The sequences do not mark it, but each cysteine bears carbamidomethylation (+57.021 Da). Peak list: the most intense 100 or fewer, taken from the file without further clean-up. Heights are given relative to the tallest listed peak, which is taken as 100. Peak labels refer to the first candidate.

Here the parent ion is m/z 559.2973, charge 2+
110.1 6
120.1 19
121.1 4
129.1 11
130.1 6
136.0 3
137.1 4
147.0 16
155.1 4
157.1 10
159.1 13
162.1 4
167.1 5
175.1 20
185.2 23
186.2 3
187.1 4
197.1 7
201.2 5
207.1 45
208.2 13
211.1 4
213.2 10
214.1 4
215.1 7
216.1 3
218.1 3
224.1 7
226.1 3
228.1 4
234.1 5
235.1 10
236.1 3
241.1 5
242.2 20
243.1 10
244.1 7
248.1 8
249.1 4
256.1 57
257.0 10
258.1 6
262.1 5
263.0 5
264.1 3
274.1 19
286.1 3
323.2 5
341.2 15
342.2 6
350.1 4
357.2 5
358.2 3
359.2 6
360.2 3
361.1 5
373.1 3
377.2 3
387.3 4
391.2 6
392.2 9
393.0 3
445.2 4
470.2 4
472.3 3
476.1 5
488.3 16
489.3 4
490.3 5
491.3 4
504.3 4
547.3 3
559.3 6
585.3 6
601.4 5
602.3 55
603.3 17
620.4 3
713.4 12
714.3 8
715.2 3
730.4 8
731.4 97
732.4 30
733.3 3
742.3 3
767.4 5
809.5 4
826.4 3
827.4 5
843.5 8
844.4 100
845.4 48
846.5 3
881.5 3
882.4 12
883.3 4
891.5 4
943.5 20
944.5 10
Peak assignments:
- y7, 844.4
- y6, 731.4
- b3-H2O, 256.1
- y5, 602.3
- y7 13C, 845.4
- y6 13C, 732.4
- y1, 185.2
- b2, 175.1
- y8, 943.5
- y2, 242.2
- immonium F, 120.1
- b3, 274.1
- y5 13C, 603.3
- a2, 147.0
- y4, 488.3
- y3, 341.2
- y6-H2O, 713.4
- y8 13C, 944.5
- b2-H2O, 157.1
- y2-H2O, 224.1
- y5-NH3, 585.3
- a4, 359.2
- y7-NH3, 827.4
- y3-H2O, 323.2
- y1-H2O, 167.1
- b4, 387.3
- y4-H2O, 470.2
- y4 13C, 489.3
- y7-H2O, 826.4
Best hit: SSVLENFVGR[Label:13C(6)15N(4)]
Probability: 99%
Modified residues: a heavy SILAC label on R10
Chemical formula: C42[13C]6H78N10[15N]4O16
Monoisotopic mass: 1116.5803 Da
Explained intensity: 61%
Neutral mass: 1116.580 Da
Order not fixed by the main ion series: none

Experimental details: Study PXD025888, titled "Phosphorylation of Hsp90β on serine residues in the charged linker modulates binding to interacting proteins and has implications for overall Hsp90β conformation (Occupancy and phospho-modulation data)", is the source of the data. The biological source of the sample is Homo sapiens. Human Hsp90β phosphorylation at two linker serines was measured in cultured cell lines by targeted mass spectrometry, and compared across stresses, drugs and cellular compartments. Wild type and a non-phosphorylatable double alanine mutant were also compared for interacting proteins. Acquisition was done on Orbitrap Fusion. The fragment scans are low resolution (about ±0.5 m/z).